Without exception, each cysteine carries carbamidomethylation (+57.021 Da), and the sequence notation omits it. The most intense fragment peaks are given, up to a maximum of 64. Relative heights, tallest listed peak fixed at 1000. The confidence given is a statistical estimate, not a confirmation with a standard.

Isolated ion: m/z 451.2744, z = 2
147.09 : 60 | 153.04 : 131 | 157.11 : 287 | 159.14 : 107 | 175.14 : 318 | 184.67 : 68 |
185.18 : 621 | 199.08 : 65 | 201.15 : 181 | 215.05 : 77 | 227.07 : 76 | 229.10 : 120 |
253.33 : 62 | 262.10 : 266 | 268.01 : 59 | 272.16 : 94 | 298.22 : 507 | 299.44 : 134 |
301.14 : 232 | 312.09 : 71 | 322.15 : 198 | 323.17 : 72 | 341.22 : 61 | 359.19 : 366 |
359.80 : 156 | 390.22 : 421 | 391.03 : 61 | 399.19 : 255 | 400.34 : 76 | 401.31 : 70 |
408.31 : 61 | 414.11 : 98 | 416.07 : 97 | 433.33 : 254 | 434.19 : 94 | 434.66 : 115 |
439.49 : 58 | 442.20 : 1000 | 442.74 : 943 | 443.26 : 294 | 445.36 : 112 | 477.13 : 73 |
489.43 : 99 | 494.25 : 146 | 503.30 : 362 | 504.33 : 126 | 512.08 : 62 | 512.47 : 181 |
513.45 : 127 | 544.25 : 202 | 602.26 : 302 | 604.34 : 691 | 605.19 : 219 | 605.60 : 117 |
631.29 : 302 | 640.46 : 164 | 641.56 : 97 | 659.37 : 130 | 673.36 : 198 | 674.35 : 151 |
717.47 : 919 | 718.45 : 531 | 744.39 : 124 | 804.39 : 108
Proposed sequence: ALLTIQSR (prob. 0.99)
Calculated monoisotopic mass: 900.5393 Da; Precursor mass error: -5.6 ppm; Intensity explained: 55%; Cleavages seen: 7 of 7; From protein: Uncharacterized protein (AB1Y20_005003, A0AB34J4Z0); Position in protein: 449-456; Measured neutral mass: 900.534 Da
Ions assigned: 157.11 a2 or y1-H2O, 175.14 y1, 185.18 b2, 262.10 y2, 298.22 b3, 359.19 y6(2+), 390.22 y3, 391.03 y3+i, 399.19 b4, 400.34 b4+i, 416.07 y7(2+), 442.20 precursor-H2O(2+), 494.25 b5-H2O, 503.30 y4, 504.33 y4+i, 512.47 b5, 604.34 y5, 605.19 y5+i, 640.46 b6, 717.47 y6, 718.45 y6+i

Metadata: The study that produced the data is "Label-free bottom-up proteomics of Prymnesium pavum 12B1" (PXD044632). Source species: Prymnesium parvum. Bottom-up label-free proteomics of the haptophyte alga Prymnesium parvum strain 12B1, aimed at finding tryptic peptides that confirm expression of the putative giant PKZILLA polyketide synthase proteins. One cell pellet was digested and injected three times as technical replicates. Experimental condition: strain: 12B1; material: lyophilized cell pellet; extract: tryptic peptides (urea/SDS lysate). Proteins were subjected to digestion with trypsin. Recorded with CID fragmentation (instrument: Orbitrap Fusion). Fragment tolerance: 0.5 m/z.